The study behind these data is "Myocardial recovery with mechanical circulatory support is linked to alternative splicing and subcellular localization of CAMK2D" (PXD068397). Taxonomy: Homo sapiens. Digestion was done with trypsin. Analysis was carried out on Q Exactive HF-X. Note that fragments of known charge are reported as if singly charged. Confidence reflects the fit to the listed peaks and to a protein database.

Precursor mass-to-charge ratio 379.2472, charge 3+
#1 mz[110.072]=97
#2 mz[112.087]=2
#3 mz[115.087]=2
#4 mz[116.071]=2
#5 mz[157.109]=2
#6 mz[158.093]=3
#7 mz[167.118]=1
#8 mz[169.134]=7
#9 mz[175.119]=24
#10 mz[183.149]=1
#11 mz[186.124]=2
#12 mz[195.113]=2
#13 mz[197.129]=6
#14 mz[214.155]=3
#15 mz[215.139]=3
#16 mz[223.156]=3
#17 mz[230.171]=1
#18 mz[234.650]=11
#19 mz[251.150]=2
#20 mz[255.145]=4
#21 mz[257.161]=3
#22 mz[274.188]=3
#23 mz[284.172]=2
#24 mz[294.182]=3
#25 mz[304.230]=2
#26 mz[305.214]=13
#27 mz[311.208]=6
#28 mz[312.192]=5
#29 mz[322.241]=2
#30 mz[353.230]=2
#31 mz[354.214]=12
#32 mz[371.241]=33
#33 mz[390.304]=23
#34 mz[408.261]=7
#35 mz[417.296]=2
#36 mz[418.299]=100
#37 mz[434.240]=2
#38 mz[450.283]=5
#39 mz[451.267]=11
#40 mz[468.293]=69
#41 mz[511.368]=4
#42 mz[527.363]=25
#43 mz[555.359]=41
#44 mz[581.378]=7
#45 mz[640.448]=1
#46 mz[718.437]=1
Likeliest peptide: [TMTpro]-LHLPPVR
Match confidence: very high, 99%
Modifications: a TMTpro tag on the N-terminus; Monoisotopic mass: 1134.7198 Da; Precursor error: -0.0 ppm; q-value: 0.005; Organism: Homo sapiens; Order not shown by the fragments: none
Fragment ions: imm(H) 110.072, imm(R-NH3) 112.087, y1-H2O 157.109, y1-NH3 158.093, internal PP-CO 167.118, internal PV-CO 169.134, y1 175.119, y3++ 186.124, internal PP 195.113, internal PV 197.129, internal HL-CO 223.156, y4++ 234.650, internal HL 251.150, y2-NH3 257.161, y2 274.188, internal PPV 294.182, tag ion 305.214, y3-H2O 353.230, y3-NH3 354.214, y3 371.241, a1 390.304, b1 418.299, y4-H2O 450.283, y4-NH3 451.267, y4 468.293, a2 527.363, b2 555.359, y5 581.378, a3 640.448, y6 718.437